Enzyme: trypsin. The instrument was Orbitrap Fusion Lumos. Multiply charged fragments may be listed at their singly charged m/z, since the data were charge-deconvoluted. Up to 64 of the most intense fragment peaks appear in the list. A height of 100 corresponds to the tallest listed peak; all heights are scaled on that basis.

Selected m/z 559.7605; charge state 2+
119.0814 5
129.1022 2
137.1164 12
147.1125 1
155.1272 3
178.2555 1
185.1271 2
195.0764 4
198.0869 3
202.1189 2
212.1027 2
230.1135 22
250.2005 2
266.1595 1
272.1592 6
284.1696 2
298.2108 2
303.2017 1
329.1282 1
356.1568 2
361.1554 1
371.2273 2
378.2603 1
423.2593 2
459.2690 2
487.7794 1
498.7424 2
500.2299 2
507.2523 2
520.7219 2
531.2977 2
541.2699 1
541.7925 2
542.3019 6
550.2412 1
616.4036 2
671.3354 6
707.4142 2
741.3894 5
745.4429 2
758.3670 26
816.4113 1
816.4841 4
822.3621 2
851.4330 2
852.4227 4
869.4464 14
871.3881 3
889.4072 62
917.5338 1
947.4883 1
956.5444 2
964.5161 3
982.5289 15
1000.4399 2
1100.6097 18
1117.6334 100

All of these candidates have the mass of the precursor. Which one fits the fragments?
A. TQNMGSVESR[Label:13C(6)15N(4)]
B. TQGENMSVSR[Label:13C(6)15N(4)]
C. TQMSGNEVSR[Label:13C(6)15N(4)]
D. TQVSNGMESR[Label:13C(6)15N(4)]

Candidate C. How many b and y ions match? 4 for A, 5 for B, 8 for C and 4 for D.

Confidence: 99%
Peaks accounted for: 185.1271 -> y1, 202.1189 -> a2, 212.1027 -> b2-H2O, 230.1135 -> b2, 272.1592 -> y2, 361.1554 -> b3, 371.2273 -> y3, 500.2299 -> y9-H2O++, 671.3354 -> y6, 758.3670 -> y7, 871.3881 -> y8-H2O, 889.4072 -> y8, 1000.4399 -> y9-NH3